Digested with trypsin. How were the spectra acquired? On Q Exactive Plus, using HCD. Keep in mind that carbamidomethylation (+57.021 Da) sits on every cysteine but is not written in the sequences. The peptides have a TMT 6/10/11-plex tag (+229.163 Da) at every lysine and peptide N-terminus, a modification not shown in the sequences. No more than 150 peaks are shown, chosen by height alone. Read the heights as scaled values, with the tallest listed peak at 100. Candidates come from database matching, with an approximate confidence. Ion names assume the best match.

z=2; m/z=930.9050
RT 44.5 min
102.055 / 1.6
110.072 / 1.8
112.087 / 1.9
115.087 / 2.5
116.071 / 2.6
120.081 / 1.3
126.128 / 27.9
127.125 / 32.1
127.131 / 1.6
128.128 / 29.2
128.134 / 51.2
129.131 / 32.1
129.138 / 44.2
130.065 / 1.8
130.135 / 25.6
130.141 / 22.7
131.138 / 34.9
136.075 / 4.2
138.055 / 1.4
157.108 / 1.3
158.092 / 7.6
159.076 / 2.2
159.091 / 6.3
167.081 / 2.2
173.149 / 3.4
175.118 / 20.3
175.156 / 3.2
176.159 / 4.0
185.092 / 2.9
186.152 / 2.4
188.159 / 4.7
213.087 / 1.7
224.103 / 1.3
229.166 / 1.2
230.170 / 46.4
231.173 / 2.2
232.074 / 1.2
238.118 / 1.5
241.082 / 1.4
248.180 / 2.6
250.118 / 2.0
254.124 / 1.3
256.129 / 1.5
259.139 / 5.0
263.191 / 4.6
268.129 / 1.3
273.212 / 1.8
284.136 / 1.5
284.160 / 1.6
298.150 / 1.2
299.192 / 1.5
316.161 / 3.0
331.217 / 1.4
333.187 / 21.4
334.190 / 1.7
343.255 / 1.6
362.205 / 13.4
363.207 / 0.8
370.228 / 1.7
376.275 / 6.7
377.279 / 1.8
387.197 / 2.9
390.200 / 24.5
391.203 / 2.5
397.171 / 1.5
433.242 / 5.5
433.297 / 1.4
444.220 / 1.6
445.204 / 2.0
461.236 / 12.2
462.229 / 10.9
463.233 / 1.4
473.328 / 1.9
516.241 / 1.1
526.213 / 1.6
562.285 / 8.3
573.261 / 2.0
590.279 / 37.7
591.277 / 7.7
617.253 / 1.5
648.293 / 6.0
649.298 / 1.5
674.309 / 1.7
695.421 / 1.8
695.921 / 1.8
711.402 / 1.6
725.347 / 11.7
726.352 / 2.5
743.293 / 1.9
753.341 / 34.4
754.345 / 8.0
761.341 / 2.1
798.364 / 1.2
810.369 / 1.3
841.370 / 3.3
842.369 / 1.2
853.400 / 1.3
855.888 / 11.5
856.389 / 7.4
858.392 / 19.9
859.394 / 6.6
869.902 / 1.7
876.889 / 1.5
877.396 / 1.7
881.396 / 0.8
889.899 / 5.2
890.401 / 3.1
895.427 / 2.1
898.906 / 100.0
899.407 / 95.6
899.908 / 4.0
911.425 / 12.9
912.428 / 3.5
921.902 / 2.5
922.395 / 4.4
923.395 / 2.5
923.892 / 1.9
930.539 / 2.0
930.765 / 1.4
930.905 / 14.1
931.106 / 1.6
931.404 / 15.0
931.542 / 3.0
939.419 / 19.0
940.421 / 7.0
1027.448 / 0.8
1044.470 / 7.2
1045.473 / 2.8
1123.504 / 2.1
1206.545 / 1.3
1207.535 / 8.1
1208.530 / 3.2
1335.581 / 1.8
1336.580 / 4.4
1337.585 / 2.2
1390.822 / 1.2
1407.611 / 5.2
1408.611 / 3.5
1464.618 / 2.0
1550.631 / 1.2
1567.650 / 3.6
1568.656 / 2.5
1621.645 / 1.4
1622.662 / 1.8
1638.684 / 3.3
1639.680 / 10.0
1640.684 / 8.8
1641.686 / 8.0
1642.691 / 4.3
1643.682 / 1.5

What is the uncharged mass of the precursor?
1859.795 Da = 2 × (m/z − 1.00728).

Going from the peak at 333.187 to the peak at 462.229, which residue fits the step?
Observed 129.042, residue mass 129.043, matched to glutamate (E).

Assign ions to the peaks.
175.118 y1 +R | 333.187 y3 +GT | 462.229 y4 +E | 922.395 y8 | 390.200 b1 +C | 461.236 b2 +A | 590.279 b3 +E | 753.341 b4 +Y | 939.419 b5 +W | 1123.504 b7 +PS | 157.108 y1-H2O | 158.092 y1-NH3 | 259.139 y2-NH3 | 316.161 y3-NH3 | 444.220 y4-H2O | 445.204 y4-NH3 | 573.261 y5-H2O | 674.309 y6-CH4SO | 761.341 y7-CH4SO | 858.392 y8-CH4SO | 1044.470 y9-CH4SO | 1207.535 y10-CH4SO | 1336.580 y11-CH4SO | 1407.611 y12-CH4SO | 1206.545 b8-CH4SO | 1335.581 b9-CH4SO | 1464.618 b10-CH4SO | 362.205 a1 | 433.242 a2 | 562.285 a3 | 725.347 a4 | 911.425 a5 | 898.906 p-CH4SO(2+) | 921.902 p-H2O(2+) | 930.905 p(2+) | 159.076 int. GT | 167.081 int. PS-H2O | 185.092 int. PS | 284.136 int. WP | 102.055 immonium E | 112.087 immonium R-NH3 | 136.075 immonium Y | 159.091 immonium W | 230.170 tag ion | 126.128 reporter ion | 127.125 reporter ion | 127.131 reporter ion | 128.128 reporter ion | 128.134 reporter ion | 129.131 reporter ion | 129.138 reporter ion | 130.135 reporter ion | 130.141 reporter ion | 131.138 reporter ion | 231.173 tag ion 13C | 334.190 y3 13C | 363.207 a1 13C | 391.203 b1 13C | 463.233 y4 13C | 591.277 b3 13C | 726.352 a4 13C | 754.345 b4 13C | 859.394 y8-CH4SO 13C | 899.407 p-CH4SO(2+) 13C | 899.908 p-CH4SO(2+) 13C2 | 912.428 a5 13C | 923.395 y8 13C | 931.404 p(2+) 13C | 940.421 b5 13C | 1045.473 y9-CH4SO 13C | 1208.530 y10-CH4SO 13C | 1337.585 y11-CH4SO 13C | 1408.611 y12-CH4SO 13C

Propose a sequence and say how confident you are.
CAEYWPSM(ox)EEGTR (prob. 99%)